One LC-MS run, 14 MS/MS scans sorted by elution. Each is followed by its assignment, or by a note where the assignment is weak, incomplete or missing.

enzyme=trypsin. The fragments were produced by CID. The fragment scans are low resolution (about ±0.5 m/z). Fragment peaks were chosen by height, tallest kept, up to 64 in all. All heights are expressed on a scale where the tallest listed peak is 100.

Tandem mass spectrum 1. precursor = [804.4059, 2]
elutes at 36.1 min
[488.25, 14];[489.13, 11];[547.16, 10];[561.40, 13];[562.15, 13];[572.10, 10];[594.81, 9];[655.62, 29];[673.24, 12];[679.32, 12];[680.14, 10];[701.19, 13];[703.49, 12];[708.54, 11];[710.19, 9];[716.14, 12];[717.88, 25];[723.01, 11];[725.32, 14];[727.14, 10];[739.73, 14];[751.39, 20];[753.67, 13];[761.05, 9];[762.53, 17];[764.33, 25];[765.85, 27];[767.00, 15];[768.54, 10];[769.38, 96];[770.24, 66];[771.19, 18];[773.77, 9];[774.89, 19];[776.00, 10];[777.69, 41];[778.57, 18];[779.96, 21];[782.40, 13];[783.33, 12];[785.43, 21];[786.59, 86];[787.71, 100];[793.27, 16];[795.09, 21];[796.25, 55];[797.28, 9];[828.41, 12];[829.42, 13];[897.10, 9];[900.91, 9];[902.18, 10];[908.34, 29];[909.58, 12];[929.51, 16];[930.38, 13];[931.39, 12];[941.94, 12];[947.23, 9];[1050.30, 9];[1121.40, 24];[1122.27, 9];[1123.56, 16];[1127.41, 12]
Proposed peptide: NALWH[+57.0215]TGNTPGQVR [weak, 40%]
Peaks accounted for: y8+ at 828.41; y9+ at 929.51; y10+ at 1123.56; b5+ at 679.32; precursor-NH3++ at 796.25

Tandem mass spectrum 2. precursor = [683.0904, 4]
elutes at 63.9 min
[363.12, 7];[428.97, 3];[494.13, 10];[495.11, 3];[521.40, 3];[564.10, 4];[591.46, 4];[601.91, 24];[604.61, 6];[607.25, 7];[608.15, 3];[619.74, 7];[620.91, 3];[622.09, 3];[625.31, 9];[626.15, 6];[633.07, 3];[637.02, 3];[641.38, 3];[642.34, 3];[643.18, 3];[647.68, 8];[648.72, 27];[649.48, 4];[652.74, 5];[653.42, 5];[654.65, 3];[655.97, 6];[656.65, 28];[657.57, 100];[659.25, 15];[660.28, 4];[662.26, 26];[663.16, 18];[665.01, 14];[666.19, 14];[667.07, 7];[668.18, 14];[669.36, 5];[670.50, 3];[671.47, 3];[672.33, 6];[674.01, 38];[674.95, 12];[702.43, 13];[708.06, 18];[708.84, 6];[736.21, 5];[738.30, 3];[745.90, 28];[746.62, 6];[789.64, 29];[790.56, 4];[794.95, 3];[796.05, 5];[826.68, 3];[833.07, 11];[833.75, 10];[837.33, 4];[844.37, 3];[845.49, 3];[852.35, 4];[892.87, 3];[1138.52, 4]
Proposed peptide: REGLLHSSHISEELTTTTEIMMGR as its M+1 isotope [very strong, 99%]
Peaks accounted for: y3+ at 363.12; y4+ at 494.13; y5+ at 607.25; y6+ at 736.21; y7+ at 837.33; b12++ at 674.01; b13++ at 738.30; b14++ at 794.95; b19+++ at 708.06; b20+++ at 745.90; b21+++ at 789.64; b22+++ at 833.07; b12-H2O++ or b18+++ at 665.01; y4+ isotope at 495.11; y5+ isotope at 608.15

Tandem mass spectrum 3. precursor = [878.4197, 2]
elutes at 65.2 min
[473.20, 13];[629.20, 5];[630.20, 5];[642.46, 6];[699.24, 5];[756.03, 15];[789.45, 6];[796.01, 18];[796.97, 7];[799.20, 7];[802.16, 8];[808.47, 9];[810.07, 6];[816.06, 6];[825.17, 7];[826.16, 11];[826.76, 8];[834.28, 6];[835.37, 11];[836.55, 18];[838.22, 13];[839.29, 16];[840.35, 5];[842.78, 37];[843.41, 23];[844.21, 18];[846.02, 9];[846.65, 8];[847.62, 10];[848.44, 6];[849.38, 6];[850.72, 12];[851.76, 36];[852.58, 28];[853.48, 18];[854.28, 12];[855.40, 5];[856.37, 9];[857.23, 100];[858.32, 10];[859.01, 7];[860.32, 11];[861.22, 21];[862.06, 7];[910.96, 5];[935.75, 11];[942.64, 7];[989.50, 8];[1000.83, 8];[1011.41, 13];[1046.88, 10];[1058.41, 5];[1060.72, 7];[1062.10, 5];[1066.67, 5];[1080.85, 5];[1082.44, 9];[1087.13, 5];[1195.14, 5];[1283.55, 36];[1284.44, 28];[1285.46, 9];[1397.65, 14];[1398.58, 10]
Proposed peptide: [+57.0215]-STLNPQWNESFTFK [very weak, 35%]
Peaks accounted for: y5+ at 629.20; y8+ at 1058.41; y10+ at 1283.55; y10++ at 642.46; y11+ at 1397.65; y11++ at 699.24; y12++ at 756.03; b4+ at 473.20; a7+ at 856.37; y10+ isotope at 1284.44; y11+ isotope at 1398.58

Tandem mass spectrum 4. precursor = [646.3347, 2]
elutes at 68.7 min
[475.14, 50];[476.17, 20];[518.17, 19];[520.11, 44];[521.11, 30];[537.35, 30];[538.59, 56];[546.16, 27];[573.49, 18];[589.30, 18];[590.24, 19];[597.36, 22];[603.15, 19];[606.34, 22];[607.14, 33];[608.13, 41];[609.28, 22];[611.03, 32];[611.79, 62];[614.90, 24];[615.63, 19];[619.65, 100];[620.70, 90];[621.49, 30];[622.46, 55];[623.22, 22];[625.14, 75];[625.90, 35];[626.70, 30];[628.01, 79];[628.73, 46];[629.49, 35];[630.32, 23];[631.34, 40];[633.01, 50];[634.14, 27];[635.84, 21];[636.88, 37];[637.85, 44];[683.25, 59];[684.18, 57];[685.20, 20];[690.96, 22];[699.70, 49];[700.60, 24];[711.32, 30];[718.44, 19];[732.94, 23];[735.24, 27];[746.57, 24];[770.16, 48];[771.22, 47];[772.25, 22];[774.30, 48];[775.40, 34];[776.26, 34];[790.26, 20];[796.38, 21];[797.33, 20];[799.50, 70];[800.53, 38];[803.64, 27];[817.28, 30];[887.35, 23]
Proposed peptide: [+57.0215]-FSLIDLAGNER [weak, 40%]
Peaks accounted for: y4+ at 475.14; y5+ at 546.16; y7+ at 774.30; y8+ at 887.35; b4+ at 518.17; b7+ at 817.28; y4+ isotope at 476.17

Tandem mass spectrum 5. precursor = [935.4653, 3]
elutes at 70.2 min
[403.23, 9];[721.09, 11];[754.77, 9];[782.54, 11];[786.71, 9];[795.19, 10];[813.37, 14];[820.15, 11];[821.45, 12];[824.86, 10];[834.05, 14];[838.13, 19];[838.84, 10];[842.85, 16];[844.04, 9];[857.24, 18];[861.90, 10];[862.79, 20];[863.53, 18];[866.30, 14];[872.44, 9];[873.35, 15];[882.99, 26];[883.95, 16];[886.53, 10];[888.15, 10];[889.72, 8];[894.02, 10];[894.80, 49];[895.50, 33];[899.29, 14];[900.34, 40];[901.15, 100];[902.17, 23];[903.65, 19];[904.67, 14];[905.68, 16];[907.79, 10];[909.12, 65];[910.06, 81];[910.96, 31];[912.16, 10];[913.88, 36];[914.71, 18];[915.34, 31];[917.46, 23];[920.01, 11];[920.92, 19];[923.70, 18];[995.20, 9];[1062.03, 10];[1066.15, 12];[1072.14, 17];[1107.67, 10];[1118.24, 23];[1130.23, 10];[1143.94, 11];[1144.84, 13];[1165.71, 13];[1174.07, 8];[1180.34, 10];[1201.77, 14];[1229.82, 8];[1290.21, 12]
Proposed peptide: unidentified

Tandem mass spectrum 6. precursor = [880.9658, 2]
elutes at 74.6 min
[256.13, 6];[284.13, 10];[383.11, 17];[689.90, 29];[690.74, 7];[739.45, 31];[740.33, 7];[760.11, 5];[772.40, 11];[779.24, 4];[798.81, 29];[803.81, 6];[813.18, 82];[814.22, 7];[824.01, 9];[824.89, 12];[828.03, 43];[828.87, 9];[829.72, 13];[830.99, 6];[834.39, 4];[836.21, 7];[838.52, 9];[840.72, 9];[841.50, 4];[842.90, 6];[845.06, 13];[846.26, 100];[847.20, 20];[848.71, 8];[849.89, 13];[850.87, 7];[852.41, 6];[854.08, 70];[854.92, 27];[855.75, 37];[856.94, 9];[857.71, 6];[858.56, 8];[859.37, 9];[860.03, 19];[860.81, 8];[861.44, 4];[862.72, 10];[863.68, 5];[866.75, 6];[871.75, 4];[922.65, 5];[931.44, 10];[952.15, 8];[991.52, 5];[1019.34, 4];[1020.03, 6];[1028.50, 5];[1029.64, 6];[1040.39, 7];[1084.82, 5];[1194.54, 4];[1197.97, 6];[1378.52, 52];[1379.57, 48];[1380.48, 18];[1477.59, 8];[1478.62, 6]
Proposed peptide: no reliable match

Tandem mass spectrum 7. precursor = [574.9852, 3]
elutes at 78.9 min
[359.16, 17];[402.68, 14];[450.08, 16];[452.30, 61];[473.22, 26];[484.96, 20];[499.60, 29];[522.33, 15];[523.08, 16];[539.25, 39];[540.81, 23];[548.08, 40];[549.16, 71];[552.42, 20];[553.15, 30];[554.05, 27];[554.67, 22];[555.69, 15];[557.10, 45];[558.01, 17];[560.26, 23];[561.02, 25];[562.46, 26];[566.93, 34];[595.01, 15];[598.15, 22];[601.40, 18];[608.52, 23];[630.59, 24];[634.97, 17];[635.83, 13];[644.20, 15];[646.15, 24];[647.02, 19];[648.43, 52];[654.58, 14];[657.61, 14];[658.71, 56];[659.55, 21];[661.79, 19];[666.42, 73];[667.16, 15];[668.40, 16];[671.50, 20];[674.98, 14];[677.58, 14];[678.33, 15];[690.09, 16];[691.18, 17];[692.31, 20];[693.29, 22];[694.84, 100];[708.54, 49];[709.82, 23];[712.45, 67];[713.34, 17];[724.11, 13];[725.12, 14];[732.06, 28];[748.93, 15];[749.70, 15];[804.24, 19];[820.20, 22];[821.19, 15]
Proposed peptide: [+57.0215]-SALTVQFVQGIFVEK [very weak, 30%]
Peaks accounted for: y4+ at 522.33; y6+ at 692.31; b8++ at 452.30; b11++ at 601.40; b12++ at 674.98

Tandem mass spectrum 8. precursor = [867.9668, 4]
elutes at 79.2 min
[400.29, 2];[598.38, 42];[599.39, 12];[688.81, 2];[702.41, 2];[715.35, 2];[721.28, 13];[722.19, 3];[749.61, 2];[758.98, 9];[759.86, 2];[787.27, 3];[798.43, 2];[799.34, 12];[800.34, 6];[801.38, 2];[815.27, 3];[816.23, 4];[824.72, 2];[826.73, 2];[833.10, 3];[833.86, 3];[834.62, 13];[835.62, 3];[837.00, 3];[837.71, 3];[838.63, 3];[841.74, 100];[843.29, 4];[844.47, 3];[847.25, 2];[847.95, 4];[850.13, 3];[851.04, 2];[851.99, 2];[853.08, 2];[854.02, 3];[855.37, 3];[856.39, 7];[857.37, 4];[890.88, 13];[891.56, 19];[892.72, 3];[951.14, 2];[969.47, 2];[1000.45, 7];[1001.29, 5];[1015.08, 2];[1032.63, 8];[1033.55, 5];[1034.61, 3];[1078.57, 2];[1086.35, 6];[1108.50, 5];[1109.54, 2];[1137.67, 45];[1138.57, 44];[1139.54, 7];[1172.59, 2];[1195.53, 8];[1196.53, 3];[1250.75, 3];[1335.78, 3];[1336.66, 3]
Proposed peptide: GENLSLVVHGPGDIRLENYPIPELGPN[+0.9840]DVLLK [moderate, 80%]
Peaks accounted for: y6+ at 702.41; y7+ at 799.34; y8+ at 856.39; y9+ at 969.47; y11+ at 1195.53; y11++ at 598.38; y15++ at 841.74; b18++ at 951.14; b19++ at 1032.63; b20+++ at 721.28; b21++ at 1137.67; b21+++ at 758.98; b23++ at 1250.75; b25++ at 1335.78; b25+++ at 890.88; y7+ isotope at 800.34; y8+ isotope at 857.37; y11+ isotope at 1196.53

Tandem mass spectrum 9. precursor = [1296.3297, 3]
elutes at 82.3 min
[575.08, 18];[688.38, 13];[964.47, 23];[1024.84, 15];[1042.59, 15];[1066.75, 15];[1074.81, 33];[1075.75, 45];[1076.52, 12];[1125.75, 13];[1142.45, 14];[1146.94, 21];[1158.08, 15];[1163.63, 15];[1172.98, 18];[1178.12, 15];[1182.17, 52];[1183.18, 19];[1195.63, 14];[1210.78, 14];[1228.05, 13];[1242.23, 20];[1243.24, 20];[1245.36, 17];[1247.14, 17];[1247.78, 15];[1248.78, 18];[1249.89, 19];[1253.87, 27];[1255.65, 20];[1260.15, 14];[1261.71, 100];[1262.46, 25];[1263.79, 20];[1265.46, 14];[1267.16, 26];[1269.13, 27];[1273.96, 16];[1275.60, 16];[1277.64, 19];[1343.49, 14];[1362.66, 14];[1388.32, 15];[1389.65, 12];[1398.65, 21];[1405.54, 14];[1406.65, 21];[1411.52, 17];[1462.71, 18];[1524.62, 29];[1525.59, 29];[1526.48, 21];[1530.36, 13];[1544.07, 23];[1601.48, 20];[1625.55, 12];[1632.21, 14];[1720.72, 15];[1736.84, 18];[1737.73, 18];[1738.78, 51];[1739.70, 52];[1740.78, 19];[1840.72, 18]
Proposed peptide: [+57.0215]-IDEPLEGSEDRIITITGTQDQIQNAQYLLQNSVK [weak, 50%] or IDE[+57.0215]PLEGSEDRIITITGTQDQIQNAQYLLQNSVK [very weak, 10%] or ID[+57.0215]EPLEGSEDRIITITGTQDQIQNAQYLLQNSVK [very weak, 5%]
Peaks accounted for (top candidate): y5+ at 575.08; y6+ at 688.38; y8+ at 964.47; y10+ at 1163.63; y11+ at 1277.64; y12+ at 1405.54; y18++ at 1024.84; y19++ at 1074.81; y21++ at 1182.17; y29++ at 1632.21; y31++ at 1736.84; b10+ at 1142.45; b12+ at 1411.52; b13+ at 1524.62; b14+ at 1625.55; b15+ at 1738.78; b24++ at 1362.66; b25++ at 1398.65; b27++ at 1544.07; b30++ or b15-H2O+ at 1720.72; b13+ isotope at 1525.59; b15+ isotope at 1739.70

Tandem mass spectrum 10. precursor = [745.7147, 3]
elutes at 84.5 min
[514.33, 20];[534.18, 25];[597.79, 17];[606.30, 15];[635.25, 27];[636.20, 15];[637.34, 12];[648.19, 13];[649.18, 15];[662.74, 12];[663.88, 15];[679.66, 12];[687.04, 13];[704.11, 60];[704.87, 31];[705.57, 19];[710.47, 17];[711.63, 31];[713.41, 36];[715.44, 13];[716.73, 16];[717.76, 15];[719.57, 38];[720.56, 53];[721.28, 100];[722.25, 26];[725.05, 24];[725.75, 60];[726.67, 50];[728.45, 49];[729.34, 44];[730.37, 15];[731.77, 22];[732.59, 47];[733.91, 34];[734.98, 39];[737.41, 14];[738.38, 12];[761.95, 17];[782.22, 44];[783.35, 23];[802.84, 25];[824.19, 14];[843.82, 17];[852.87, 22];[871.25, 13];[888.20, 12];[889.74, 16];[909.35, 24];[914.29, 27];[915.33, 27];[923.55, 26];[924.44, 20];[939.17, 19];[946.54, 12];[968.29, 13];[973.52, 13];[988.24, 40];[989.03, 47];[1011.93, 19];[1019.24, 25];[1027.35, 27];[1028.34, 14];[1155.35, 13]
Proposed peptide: LFEAE[+57.0215]EQDLFKDIQSLPR [very weak, 10%] or LFEAEE[+57.0215]QDLFKDIQSLPR [very weak, 10%] or LFEAEEQDLFKD[+57.0215]IQSLPR [very weak, 5%] or LFEAEEQDLFK[+57.0215]DIQSLPR [very weak, 5%]
Peaks accounted for (top candidate): y6+ at 713.41; y14++ at 888.20; y15++ at 923.55; y16++ at 988.24; b11++ at 704.11; b12++ at 761.95

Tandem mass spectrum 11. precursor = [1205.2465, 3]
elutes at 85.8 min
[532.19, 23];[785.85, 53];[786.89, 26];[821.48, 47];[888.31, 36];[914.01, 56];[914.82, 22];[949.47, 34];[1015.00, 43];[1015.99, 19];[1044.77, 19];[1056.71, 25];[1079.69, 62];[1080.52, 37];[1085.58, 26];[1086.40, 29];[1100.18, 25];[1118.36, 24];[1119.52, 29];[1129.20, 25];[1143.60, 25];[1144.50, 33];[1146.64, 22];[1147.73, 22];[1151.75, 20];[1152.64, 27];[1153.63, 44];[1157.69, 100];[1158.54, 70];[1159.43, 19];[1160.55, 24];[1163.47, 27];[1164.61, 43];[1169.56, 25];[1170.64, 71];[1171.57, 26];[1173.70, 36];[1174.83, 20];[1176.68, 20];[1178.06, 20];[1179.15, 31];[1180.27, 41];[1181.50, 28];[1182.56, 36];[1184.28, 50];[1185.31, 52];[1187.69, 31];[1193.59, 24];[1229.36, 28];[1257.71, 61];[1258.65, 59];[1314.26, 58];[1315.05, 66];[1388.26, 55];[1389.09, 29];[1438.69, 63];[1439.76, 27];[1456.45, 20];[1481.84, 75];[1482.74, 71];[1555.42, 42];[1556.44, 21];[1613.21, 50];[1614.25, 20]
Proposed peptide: [+57.0215]-FGQDFSTFLEAGVEMAGQAPSQEDRAQVVSNLK [weak, 40%] or FGQD[+57.0215]FSTFLEAGVEMAGQAPSQEDRAQVVSNLK [very weak, 15%]
Peaks accounted for (top candidate): y15++ at 821.48; y17++ at 914.01; y18++ at 949.47; y19++ at 1015.00; y20++ at 1079.69; y21++ at 1129.20; y22++ at 1157.69; y23++ at 1193.59; y24++ at 1257.71; y25++ at 1314.26; y28++ at 1481.84; y29++ at 1555.42; y30++ at 1613.21; y31+++ at 1118.36; b10+ at 1229.36; b22-H2O++ at 1169.56; y27++ or b13-H2O+ at 1438.69

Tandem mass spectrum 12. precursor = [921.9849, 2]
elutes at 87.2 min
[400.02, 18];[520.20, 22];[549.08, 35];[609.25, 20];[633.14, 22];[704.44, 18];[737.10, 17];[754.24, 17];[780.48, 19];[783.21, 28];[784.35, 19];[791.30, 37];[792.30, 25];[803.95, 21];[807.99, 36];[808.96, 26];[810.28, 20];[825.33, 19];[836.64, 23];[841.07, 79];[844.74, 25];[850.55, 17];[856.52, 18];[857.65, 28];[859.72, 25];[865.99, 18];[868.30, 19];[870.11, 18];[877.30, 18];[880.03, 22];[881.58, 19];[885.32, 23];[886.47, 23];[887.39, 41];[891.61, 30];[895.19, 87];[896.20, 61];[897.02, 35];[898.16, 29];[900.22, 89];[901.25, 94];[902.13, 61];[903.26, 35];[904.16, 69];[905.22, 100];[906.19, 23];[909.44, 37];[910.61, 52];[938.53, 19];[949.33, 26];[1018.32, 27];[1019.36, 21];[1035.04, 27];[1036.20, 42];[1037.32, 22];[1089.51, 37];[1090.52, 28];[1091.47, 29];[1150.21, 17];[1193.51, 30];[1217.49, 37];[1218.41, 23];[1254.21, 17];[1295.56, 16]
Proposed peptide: [+57.0215]-LGGDLLQALNEITESGR [weak, 60%] or LGGD[+57.0215]LLQALNEITESGR [very weak, 5%]
Peaks accounted for (top candidate): y5+ at 549.08; y7+ at 791.30; y8+ at 905.22; y9+ at 1018.32; y10+ at 1089.51; y11+ at 1217.49; b4+ at 400.02; b7+ at 754.24; b8+ at 825.33; b9+ at 938.53; y11++ or b6-NH3+ at 609.25; y8+ isotope at 906.19; y9+ isotope at 1019.36; y10+ isotope at 1090.52; y11+ isotope at 1218.41

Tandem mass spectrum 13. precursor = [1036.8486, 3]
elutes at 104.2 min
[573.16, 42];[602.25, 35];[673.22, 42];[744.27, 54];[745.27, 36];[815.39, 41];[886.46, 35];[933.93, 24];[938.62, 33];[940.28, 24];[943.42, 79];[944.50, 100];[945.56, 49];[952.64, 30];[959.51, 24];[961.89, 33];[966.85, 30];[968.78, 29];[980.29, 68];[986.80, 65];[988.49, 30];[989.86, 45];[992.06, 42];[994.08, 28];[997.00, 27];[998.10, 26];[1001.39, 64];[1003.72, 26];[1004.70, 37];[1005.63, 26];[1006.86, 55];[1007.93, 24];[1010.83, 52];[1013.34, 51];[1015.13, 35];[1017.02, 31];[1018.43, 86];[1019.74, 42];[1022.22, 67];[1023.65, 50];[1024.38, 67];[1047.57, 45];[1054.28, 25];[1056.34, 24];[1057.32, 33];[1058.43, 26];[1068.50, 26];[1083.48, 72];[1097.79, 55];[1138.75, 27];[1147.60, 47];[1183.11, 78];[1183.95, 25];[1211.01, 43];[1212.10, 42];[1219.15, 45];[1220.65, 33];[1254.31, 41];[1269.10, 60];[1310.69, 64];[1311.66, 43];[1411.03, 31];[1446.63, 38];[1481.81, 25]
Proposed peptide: [+57.0215]-GTEWVDPEDPTVIAENELLGAAAAIEAAAK [very weak, 15%] or GTEWVDPEDPTVIAE[+57.0215]NELLGAAAAIEAAAK [very weak, 10%] or GTEWVDPEDPTVIAENE[+57.0215]LLGAAAAIEAAAK [very weak, 10%]
Peaks accounted for (top candidate): y6+ at 602.25; y7+ at 673.22; y8+ at 744.27; y9+ at 815.39; y10+ at 886.46; y11+ at 943.42; y12+ at 1056.34; b19++ at 1083.48; b21++ at 1147.60; b24++ at 1254.31; b25++ at 1310.69; b27++ at 1411.03; b29++ at 1481.81; b21-H2O++ at 1138.75; b22++ or y24++ at 1183.11

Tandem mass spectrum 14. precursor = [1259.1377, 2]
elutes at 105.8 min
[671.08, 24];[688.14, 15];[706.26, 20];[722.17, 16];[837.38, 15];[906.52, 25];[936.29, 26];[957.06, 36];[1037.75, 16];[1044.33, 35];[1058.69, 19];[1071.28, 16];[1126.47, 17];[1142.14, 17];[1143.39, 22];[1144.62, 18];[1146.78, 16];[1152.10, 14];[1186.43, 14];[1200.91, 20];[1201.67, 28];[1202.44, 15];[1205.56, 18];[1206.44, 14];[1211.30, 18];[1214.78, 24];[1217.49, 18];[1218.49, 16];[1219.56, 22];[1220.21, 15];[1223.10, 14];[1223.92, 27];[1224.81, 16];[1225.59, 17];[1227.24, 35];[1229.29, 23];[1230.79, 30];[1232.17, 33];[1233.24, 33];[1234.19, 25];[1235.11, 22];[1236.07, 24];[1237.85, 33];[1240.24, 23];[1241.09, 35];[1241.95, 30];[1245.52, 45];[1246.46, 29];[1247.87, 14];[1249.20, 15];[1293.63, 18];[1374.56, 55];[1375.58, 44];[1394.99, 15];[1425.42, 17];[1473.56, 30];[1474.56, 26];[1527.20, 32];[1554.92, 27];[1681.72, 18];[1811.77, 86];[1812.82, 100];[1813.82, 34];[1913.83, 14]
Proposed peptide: [+57.0215]-GDDFLTPAGLVEPLVVDFGNAWK [very weak, 35%]
Peaks accounted for: y6+ at 722.17; y7+ at 837.38; y8+ at 936.29; y11+ at 1245.52; y12+ at 1374.56; y13+ at 1473.56; y17+ at 1811.77; y17++ at 906.52; y18++ at 957.06; b6+ at 706.26; b10+ at 1044.33; b11+ at 1143.39; b6-H2O+ at 688.14; y11+ isotope at 1246.46; y12+ isotope at 1375.58; y13+ isotope at 1474.56; y17+ isotope at 1812.82